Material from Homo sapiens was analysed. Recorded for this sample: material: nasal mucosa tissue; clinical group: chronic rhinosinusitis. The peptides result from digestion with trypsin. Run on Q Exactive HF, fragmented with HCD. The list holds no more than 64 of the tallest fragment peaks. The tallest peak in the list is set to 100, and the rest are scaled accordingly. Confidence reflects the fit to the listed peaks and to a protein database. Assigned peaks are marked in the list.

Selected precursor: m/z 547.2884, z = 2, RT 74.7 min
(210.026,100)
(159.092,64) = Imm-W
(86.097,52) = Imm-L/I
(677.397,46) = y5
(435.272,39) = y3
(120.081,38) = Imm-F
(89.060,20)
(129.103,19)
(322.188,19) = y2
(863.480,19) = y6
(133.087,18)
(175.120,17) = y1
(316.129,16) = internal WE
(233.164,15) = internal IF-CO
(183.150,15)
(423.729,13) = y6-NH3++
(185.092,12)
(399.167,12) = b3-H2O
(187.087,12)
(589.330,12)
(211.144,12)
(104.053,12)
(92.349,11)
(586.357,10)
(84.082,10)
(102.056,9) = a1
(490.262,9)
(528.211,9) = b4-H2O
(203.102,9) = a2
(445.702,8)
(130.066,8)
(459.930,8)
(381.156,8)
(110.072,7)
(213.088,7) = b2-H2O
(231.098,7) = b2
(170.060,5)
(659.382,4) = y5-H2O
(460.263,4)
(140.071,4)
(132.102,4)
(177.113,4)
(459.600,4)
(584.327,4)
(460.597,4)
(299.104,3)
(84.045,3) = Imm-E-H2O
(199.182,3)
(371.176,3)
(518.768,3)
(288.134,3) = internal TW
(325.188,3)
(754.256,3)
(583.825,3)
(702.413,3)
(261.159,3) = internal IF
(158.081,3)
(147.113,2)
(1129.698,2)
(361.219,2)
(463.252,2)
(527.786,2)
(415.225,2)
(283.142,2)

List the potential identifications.
ETWEIIFR
Match confidence: 0.99
Not ruled out: -